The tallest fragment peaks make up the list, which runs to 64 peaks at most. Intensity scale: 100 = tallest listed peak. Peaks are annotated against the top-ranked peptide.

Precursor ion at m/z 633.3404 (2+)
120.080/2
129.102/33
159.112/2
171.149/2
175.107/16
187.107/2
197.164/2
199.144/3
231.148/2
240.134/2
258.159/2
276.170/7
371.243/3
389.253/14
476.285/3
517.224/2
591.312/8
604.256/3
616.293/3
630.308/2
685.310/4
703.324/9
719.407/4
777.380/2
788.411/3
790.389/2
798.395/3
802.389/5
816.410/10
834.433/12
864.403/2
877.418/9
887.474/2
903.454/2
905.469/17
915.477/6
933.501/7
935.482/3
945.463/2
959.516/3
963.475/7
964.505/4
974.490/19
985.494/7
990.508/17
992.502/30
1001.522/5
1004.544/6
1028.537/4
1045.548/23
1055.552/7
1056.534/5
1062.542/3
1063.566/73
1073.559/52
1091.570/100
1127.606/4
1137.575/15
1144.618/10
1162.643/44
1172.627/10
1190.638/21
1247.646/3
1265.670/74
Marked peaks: [(175.11, "y(2) +VG"), (790.39, "y(8)"), (877.42, "y(9) +S"), (990.51, "y(10) +I"), (1137.58, "y(11) +F"), (276.17, "b(2) +KF"), (389.25, "b(3) +I"), (476.29, "b(4) +S"), (591.31, "b(5) +D"), (719.41, "b(6) +K"), (834.43, "b(7) +D"), (905.47, "b(8) +A"), (992.50, "b(9) +S"), (1091.57, "b(10) +V"), (1190.64, "b(11) +V"), (258.16, "b(2)-H2O"), (371.24, "b(3)-H2O"), (974.49, "b(9)-H2O"), (1073.56, "b(10)-H2O"), (1172.63, "b(11)-H2O"), (964.51, "a(9)"), (1162.64, "a(11)"), (1265.67, "p"), (159.11, "internal SV-CO"), (171.15, "internal VV-CO"), (187.11, "internal SV"), (199.14, "internal VV"), (120.08, "Imm-F")]
Candidate: KFISDKDASVVG
ID confidence: firm
Competing matches: none in contention
Mods: none; Molecular formula: C56H92N14O19; Theoretical neutral mass: 1264.6663 Da; Cleavages seen: 11 of 11; Source protein: Protein disulfide-isomerase A3 (PDIA3, P38657); Precursor neutral mass: 1264.666 Da; Residues whose order the peaks leave open: none

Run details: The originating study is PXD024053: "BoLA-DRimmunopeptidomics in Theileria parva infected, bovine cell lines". The sample derives from Bos taurus. No protease digestion was performed before the peptides were measured.